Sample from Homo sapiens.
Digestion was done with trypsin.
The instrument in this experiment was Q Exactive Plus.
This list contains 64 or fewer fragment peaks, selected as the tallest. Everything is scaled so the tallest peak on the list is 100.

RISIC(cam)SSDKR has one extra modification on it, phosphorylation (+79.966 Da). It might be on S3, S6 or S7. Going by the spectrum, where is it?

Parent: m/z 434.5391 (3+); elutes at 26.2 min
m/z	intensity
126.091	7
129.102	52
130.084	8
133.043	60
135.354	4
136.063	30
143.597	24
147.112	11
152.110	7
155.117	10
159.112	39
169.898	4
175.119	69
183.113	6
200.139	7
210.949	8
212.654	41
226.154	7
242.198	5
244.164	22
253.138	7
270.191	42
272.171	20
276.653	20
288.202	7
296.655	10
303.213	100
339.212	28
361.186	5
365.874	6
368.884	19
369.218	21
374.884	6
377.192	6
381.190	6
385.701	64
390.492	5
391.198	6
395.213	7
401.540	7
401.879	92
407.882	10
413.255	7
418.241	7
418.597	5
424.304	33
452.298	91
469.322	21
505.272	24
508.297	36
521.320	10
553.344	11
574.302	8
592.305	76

y(5)++ at 296.655 and y(5) at 592.305 can be explained by S3 but not by S6. Ion(s) y(5)++ at 296.655, y(4) at 505.272 and y(5) at 592.305: match for S3, no match for S7. The peptide is RIS(ph)IC(cam)SSDKR, with the modification on S3.

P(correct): 99%
Assigned peaks:
133.043 → imm. C(cam)
143.597 → y(2)-NH3++
152.110 → y(2)++
175.119 → y(1)
242.198 → a(2)
253.138 → y(4)++
270.191 → b(2)
296.655 → y(5)++
303.213 → y(2)
339.212 → b(3)-H3PO4
401.879 → precursor-H3PO4+++
418.241 → y(3)
452.298 → b(4)-H3PO4
505.272 → y(4)
592.305 → y(5)